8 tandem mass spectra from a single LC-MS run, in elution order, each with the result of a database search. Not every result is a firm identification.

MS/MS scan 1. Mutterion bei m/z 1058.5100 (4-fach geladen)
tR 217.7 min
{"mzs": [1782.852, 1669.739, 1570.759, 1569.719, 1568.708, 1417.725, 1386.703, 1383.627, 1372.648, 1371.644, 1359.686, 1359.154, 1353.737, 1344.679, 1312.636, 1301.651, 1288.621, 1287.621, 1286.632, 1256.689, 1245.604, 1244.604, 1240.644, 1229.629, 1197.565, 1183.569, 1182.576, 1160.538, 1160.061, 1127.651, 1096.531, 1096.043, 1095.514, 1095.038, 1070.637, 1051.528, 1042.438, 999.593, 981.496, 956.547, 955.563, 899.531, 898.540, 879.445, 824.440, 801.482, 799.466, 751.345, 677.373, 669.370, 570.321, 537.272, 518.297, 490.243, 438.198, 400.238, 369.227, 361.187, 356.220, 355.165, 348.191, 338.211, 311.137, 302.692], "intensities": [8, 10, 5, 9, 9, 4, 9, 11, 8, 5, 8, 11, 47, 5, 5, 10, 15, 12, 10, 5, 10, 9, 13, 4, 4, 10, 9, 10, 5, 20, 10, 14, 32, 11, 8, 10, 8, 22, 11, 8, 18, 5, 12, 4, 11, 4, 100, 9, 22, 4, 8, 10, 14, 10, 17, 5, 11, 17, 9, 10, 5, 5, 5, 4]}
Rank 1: NFVENFC(cam)AITGQSLNHVLC(cam)NQDSDLPEGATVPALGLSNK picked at isotope +1
Estimated confidence: 45%
Other candidates: NFVENFC(cam)AITGQSLN(deam)HVLC(cam)NQDSDLPEGATVPALGLSNK, 15%; NFVENFC(cam)AITGQ(deam)SLNHVLC(cam)NQDSDLPEGATVPALGLSNK, 10%; NFVENFC(cam)AITGQSLNHVLC(cam)N(deam)QDSDLPEGATVPALGLSNK, 10%
Marked peaks (top candidate): y3 at 348.191, internal-PEGA at 355.165, b3 at 361.187, y8²⁺ at 400.238, y5 at 518.297, y14²⁺ at 677.373, b6 at 751.345, y8 at 799.466, y9 at 898.540, y10 at 999.593, y11 at 1070.637, b9 at 1095.514, y12 at 1127.651, y13 at 1256.689, y14 at 1353.737, y38³⁺ at 1372.648

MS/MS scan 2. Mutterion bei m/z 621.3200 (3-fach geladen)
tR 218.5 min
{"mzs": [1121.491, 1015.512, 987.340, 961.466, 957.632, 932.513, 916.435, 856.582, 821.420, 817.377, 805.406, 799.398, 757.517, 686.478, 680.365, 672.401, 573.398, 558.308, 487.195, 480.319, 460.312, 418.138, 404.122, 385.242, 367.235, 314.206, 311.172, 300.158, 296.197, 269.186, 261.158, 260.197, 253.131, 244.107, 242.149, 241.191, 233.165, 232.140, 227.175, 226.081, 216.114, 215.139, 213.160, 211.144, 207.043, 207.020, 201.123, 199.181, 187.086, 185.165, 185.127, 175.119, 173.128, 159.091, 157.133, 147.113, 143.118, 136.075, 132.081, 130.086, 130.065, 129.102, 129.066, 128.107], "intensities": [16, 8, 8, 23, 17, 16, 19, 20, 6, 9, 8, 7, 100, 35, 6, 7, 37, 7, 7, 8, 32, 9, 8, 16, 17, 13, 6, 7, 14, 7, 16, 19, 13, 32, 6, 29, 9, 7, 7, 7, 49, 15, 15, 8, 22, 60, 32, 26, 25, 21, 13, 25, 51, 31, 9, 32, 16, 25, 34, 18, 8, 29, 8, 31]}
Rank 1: GWNEC(cam)EQTVALLSLLK picked at isotope +1
Estimated confidence: 75%
Other candidates: GWNEC(cam)EQ(deam)TVALLSLLK, 10%
Either deamidation, or the instrument picked a heavier isotope.
Marked peaks (top candidate): y1-H2O at 129.102, y1-NH3 at 130.086, y1 at 147.113, imm W at 159.091, a2 at 216.114, b2 at 244.107, y2 at 260.197, internal-LLS-H2O at 296.197, internal-LLS at 314.206, internal-TVAL at 385.242, internal-NEC(cam) at 404.122, internal-C(cam)EQ at 418.138, y4 at 460.312, b4 at 487.195, y5 at 573.398, y6 at 686.478, y7 at 757.517, y8 at 856.582, y9 at 957.632

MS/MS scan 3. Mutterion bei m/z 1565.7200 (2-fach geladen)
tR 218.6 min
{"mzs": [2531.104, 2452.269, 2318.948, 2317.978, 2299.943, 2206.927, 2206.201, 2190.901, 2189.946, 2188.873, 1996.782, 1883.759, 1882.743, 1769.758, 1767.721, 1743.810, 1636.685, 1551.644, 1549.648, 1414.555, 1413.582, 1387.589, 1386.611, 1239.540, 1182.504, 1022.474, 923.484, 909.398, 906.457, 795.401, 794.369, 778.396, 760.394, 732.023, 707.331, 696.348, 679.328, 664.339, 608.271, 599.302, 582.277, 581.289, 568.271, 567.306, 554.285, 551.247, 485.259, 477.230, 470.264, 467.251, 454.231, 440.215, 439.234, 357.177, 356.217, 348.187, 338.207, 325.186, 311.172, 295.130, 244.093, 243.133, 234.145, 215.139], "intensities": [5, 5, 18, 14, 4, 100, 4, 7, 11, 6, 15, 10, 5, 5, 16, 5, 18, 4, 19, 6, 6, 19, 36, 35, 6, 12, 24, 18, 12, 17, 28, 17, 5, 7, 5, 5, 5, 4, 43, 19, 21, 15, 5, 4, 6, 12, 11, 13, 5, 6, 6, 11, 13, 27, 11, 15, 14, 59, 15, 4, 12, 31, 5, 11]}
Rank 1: ELLENPVQPINDMSYFGC(cam)LDSVMENSK picked at isotope +1
Estimated confidence: 90%
Other candidates: none
Theoretical neutral mass: 3128.4141 Da | Order taken from the database: E1-L2, V7-Q8, P9-I10, S26-K27
Marked peaks: a2 at 215.139, y2 at 234.145, b2 at 243.133, internal-EN at 244.093, internal-NPV at 311.172, internal-PVQ at 325.186, b3-H2O at 338.207, y3 at 348.187, b3 at 356.217, internal-LEN at 357.177, internal-LENP at 454.231, b4-H2O at 467.251, y4 at 477.230, b4 at 485.259, b5-H2O at 581.289, b5-NH3 at 582.277, b5 at 599.302, y5 at 608.271, b6-NH3 at 679.328, b6 at 696.348, y6 at 707.331, b7-NH3 at 778.396, y7 at 794.369, b8-NH3 at 906.457, y8 at 909.398, b8 at 923.484, y9 at 1022.474, y10 at 1182.504, y11 at 1239.540, y12 at 1386.611, y24²⁺ at 1387.589, y13 at 1549.648, y14 at 1636.685, b15 at 1743.810, y15 at 1767.721, y16 at 1882.743, y16+i at 1883.759, y17 at 1996.782, y19-NH3 at 2189.946, y19 at 2206.927, y20-NH3 at 2317.978, y22 at 2531.104

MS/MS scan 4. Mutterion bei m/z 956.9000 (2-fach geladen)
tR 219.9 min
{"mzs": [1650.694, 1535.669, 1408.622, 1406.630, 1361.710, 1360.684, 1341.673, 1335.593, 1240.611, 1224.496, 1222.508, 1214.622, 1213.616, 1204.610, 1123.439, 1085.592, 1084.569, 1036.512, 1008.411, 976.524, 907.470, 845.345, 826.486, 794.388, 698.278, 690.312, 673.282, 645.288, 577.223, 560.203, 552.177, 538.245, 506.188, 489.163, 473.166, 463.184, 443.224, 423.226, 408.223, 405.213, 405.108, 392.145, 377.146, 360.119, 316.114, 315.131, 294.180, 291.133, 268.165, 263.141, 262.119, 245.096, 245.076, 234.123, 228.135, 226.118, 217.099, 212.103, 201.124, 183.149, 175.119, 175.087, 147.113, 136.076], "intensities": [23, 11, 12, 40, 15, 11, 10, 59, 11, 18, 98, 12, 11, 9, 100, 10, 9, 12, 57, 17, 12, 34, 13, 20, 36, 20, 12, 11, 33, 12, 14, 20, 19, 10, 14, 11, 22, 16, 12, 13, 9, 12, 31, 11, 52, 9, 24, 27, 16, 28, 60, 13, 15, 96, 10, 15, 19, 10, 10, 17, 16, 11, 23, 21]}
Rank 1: NFDEALVDYFC(cam)DEFK picked at isotope +1
Estimated confidence: 90%
Other candidates: none
Theoretical neutral mass: 1910.8033 Da | Order taken from the database: N1-F2
Marked peaks: imm Y at 136.076, y1 at 147.113, a2 at 234.123, internal-DE at 245.076, b2-NH3 at 245.096, b2 at 262.119, y2 at 294.180, internal-DEA at 316.114, b3-NH3 at 360.119, b3 at 377.146, internal-FDE at 392.145, internal-C(cam)DE at 405.108, y3-H2O at 405.213, y3 at 423.226, internal-FDEA at 463.184, b4-NH3 at 489.163, b4 at 506.188, y4 at 538.245, internal-FC(cam)DE at 552.177, b5-NH3 at 560.203, b5 at 577.223, b6-NH3 at 673.282, b6 at 690.312, y5 at 698.278, y6 at 845.345, y7 at 1008.411, y8 at 1123.439, y9 at 1222.508, y10 at 1335.593, y11 at 1406.630, y12 at 1535.669, y13 at 1650.694

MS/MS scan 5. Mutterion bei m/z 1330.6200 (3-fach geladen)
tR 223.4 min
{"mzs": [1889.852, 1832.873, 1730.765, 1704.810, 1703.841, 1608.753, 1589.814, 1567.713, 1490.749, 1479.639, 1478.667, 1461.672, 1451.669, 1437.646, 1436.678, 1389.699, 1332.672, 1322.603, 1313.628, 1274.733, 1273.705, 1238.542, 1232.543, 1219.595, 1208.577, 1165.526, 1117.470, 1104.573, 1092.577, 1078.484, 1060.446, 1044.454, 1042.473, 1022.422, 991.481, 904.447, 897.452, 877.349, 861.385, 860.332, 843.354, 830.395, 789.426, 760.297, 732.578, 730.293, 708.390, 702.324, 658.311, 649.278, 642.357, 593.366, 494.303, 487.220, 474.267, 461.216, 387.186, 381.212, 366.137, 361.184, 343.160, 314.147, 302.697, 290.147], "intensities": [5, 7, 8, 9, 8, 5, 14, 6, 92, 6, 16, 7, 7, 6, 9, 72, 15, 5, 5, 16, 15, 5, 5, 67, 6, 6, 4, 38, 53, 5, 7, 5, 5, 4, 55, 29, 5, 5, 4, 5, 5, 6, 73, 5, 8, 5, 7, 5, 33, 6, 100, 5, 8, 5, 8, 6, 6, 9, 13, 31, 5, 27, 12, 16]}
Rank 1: NQAFGMNNSLSSNIFNGTDGSENVTGLDLSDFPALADR picked at isotope +1
Estimated confidence: 65%
Other candidates: NQAFGMNNSLSSNIFN(deam)GTDGSENVTGLDLSDFPALADR, 20%
Marked peaks (top candidate): y2 at 290.147, b3 at 314.147, internal-ENV at 343.160, y3 at 361.184, internal-TGLD at 387.186, b4 at 461.216, y4 at 474.267, y6 at 642.357, b6 at 649.278, y7 at 789.426, b8-NH3 at 860.332, b8 at 877.349, y8 at 904.447, y9 at 991.481, b10-NH3 at 1060.446, y10 at 1104.573, y11 at 1219.595, y12 at 1332.672, y13 at 1389.699, b14 at 1478.667, y14 at 1490.749, y15 at 1589.814, y16 at 1703.841, y17 at 1832.873

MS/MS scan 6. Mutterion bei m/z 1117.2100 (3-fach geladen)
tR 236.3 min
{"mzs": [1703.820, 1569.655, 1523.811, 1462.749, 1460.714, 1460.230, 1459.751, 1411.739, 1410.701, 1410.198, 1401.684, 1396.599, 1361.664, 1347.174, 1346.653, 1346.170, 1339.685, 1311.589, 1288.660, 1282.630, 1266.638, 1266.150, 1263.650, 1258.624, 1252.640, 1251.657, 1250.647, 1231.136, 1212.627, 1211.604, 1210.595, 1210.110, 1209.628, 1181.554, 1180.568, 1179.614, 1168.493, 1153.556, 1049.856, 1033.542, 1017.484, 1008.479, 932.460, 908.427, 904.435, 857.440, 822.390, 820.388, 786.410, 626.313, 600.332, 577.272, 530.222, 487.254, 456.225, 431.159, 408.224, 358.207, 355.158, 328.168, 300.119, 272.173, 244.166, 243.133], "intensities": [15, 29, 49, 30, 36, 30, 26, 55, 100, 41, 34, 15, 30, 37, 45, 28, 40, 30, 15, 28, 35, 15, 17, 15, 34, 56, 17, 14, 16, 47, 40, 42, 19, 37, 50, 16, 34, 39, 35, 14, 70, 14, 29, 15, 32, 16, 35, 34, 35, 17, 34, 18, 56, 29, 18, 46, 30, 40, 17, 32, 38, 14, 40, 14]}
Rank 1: SDPMVQC(cam)IIEESGEHIIAGAGELHLEIC(cam)LK picked at isotope +1
Estimated confidence: 50%
Other candidates: SDPMVQ(deam)C(cam)IIEESGEHIIAGAGELHLEIC(cam)LK, 40%
Either deamidation, or the instrument picked a heavier isotope.
Marked peaks (top candidate): b3 at 300.119, b4 at 431.159, b5 at 530.222, y22²⁺ at 1209.628, y23²⁺ at 1266.150, y12 at 1339.685, y24²⁺ at 1346.170, y25-NH3²⁺ at 1401.684, y25²⁺ at 1410.198, y25²⁺+i at 1410.701, y26²⁺ at 1459.751, y14 at 1523.811

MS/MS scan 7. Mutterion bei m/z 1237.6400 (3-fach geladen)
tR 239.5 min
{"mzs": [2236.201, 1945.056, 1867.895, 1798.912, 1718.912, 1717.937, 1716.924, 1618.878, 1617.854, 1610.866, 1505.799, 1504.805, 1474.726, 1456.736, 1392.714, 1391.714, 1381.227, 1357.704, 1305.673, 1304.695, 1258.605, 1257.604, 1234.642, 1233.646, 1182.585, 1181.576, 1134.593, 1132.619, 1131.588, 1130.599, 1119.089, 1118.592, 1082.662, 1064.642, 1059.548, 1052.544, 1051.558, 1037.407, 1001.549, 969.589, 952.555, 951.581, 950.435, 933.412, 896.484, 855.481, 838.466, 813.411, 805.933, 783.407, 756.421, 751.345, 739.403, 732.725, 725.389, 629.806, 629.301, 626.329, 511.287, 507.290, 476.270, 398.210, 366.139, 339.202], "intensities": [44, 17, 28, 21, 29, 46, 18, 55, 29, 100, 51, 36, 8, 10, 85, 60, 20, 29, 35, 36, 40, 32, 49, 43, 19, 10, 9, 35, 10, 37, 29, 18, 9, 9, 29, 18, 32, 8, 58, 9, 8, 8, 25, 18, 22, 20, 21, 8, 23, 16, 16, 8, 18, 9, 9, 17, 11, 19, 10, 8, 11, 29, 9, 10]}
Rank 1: SMLSNFAQAPQ(deam)LSVPGGLLGMPGVNIAYLNTGIGGHK
Estimated confidence: 50%
Other candidates: SMLSNFAQAPQLSVPGGLLGMPGVNIAYLNTGIGGHK picked at isotope +1, 40%
Either deamidation, or the instrument picked a heavier isotope.
Marked peaks (top candidate): y4 at 398.210, y5 at 511.287, b7 at 751.345, y8 at 783.407, y16²⁺ at 805.933, y9 at 896.484, b9-NH3 at 933.412, b9 at 950.435, y10 at 1059.548, y23²⁺ at 1118.592, y23²⁺+i at 1119.089, y11 at 1130.599, y13 at 1357.704, y28²⁺ at 1381.227, y16 at 1610.866, y18 at 1798.912, y23 at 2236.201

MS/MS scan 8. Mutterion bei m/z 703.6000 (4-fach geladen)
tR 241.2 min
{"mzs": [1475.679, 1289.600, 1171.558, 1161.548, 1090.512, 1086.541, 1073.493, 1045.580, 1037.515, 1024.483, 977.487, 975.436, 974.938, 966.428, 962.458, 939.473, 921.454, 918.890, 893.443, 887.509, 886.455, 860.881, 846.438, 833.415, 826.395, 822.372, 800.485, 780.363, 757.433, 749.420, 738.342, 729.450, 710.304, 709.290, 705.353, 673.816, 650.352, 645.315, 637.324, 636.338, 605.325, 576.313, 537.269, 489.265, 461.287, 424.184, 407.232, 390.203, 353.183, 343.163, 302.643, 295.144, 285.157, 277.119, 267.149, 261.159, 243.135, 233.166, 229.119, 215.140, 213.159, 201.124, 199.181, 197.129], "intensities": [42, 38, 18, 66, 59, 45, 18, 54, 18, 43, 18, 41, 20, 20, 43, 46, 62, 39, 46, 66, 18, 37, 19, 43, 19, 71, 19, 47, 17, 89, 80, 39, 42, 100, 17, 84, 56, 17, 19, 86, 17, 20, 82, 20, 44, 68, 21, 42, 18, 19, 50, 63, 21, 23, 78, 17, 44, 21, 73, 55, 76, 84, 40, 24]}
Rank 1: VIFFELILDNMGEQAQEQEDWKK picked at isotope +1
Estimated confidence: 90%
Other candidates: none
Theoretical neutral mass: 2809.3633 Da | Order taken from the database: V1-I2, F3-E5, L8-D9, N10-M11, G12-E13, W21-K23
Marked peaks: b2 at 213.159, internal-LDN at 343.163, y5²⁺ at 353.183, internal-FEL at 390.203, internal-FFE at 424.184, y3 at 461.287, internal-IFFE at 537.269, y4 at 576.313, b5 at 636.338, y10²⁺ at 645.315, y5 at 705.353, y12²⁺ at 738.342, b6 at 749.420, y6 at 833.415, y14²⁺ at 860.881, y7 at 962.458, y16-NH3²⁺ at 966.428, y16²⁺ at 974.938, y16²⁺+i at 975.436, y8-NH3 at 1073.493, y8 at 1090.512, y9 at 1161.548, y10 at 1289.600, y12 at 1475.679

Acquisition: The sample originates from Homo sapiens. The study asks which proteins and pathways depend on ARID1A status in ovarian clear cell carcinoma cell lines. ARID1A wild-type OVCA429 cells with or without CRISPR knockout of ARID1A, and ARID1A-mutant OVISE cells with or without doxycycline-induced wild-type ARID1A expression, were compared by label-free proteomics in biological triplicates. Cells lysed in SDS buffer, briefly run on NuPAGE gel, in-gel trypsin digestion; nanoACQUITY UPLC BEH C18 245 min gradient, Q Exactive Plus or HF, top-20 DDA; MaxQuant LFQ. Sample conditions: strain: OVISE; material: cultured cells; genotype: ARID1A mutant with tet-inducible wild-type ARID1A; treatment: doxycycline (ARID1A induction); dose: 1 µg/ml; time: 96 h; medium: RPMI 1640 with 10% fetal calf serum. The digesting enzyme was trypsin. Peptides were fragmented with HCD.